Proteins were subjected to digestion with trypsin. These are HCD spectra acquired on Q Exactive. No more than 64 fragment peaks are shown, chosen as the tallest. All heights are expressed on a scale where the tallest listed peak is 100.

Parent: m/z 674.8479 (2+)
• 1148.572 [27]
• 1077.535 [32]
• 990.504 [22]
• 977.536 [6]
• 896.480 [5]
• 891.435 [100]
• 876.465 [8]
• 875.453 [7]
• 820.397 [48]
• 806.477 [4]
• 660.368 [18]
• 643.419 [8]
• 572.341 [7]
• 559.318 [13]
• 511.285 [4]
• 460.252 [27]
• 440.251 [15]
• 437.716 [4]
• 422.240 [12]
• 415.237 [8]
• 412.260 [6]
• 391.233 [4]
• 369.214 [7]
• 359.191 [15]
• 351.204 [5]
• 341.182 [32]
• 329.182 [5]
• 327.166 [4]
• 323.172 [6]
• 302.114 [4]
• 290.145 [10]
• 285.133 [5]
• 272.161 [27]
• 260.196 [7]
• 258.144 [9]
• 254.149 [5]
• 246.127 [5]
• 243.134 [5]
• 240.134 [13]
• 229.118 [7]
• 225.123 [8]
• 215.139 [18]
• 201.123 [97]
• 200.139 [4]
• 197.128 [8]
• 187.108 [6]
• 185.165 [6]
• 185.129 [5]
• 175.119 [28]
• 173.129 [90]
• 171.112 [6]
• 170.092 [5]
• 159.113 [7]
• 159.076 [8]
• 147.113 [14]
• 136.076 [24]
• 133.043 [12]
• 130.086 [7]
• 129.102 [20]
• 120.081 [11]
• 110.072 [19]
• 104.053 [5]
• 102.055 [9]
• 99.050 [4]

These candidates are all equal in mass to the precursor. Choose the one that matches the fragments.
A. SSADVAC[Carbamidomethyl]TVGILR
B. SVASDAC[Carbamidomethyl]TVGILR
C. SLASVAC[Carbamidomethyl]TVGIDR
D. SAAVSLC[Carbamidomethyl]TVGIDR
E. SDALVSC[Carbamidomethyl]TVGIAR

The answer is SLASVAC[Carbamidomethyl]TVGIDR, option C. Matched fragment ions of the b and y series: 1 for A, 3 for B, 13 for C, 8 for D and 1 for E.

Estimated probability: 99%
Peak identities: imm. C(cam) (133.043) | int. AS (159.076) | int. SV-CO (159.113) | int. VA (171.112) | a2 (173.129) | y1 (175.119) | int. LA (185.129) | int. SV (187.108) | b2 (201.123) | int. ID (229.118) | int. ASV-H2O (240.134) | b3-H2O (254.149) | int. ASV (258.144) | b3 (272.161) | y2 (290.145) | int. ASVA (329.182) | b4-H2O (341.182) | b4 (359.191) | b5-H2O (440.251) | y4 (460.252) | b6-H2O (511.285) | y5 (559.318) | y6 (660.368) | y7 (820.397) | y8 (891.435) | y9 (990.504) | y10 (1077.535) | y11 (1148.572)